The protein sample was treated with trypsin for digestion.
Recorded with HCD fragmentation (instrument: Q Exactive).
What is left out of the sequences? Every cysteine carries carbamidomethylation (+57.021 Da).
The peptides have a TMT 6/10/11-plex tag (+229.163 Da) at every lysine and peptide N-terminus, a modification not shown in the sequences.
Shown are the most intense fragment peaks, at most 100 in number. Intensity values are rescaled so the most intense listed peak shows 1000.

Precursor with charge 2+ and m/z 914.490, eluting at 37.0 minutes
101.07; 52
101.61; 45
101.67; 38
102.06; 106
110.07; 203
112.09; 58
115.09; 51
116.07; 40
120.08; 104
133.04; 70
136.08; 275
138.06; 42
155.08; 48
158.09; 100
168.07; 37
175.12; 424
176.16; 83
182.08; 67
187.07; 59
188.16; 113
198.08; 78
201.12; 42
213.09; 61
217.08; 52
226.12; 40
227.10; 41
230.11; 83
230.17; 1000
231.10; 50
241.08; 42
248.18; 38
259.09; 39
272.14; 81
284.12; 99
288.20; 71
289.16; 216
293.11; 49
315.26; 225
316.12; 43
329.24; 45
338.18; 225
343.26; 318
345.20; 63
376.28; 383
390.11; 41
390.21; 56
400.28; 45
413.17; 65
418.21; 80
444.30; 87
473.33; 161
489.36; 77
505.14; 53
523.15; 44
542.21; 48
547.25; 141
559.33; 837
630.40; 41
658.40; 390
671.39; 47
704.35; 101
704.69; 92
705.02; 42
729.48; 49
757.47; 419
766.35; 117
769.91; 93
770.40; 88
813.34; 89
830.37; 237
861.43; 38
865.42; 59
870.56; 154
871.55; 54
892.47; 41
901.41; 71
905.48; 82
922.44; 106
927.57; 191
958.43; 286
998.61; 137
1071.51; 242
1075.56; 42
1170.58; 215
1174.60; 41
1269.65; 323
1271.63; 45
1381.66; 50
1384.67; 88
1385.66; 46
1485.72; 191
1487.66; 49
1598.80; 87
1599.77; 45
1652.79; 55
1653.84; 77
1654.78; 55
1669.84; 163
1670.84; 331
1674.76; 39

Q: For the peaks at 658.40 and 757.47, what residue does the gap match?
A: Gap 99.07: valine (V), residue mass 99.07.

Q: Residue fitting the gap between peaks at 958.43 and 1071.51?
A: The gap amounts to 113.08; the matching residue is leucine or isoleucine (L/I) at residue mass 113.08.

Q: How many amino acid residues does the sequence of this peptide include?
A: Its length is 15 residues.

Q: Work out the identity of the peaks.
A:
102.06: imm E
112.09: imm R-NH3
155.08: PG internal
158.09: y1-NH3
175.12: y1
187.07: GE internal
217.08: TD internal
226.12: GAP internal
230.17: intact tag
231.10: EE-CO internal
241.08: EE-H2O internal
259.09: EE internal
272.14: y2-NH3
284.12: PGE internal
289.16: y2
315.26: a1
316.12: GEE internal
343.26: b1
413.17: PGEE internal
418.21: y3
444.30: b2
542.21: PGEEE internal
547.25: y4
559.33: b3
630.40: a4
658.40: b4
729.48: a5
757.47: b5
813.34: y7-NH3
830.37: y7
870.56: b6
901.41: y8
905.48: precursor-H2O 2+
927.57: b7
958.43: y9
998.61: b8
1071.51: y10
1170.58: y11
1269.65: y12
1384.67: y13
1485.72: y14

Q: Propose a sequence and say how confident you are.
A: LTDVVIGAPGEEENR (99%)

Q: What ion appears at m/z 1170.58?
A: Peak at m/z 1170.58, assigned y11: the last 11 residues (VIGAPGEEENR), charge 1+.

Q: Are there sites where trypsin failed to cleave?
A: None.

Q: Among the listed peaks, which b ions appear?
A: b1, b2, b3, b4, b5, b6, b7 and b8.